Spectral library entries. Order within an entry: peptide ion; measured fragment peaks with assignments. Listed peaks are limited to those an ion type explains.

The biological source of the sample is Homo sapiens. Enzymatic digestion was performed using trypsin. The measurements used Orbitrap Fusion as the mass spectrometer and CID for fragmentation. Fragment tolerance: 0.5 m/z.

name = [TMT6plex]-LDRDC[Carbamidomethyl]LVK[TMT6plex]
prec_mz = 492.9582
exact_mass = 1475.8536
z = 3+
Ion m/z;height;assignment
985.52;13;b6-NH3
748.55;23;y4
588.47;28;y3
567.66;11;y7^2
551.61;31;b7^2
510.40;64;y6^2
475.38;100;y2
458.36;43;b2
445.49;18;b5^2
377.39;17;y1 isotope
376.33;99;y1
365.07;58;b4^2
359.32;15;y1-NH3
307.85;14;b3^2
Confidence in the match: high, 99%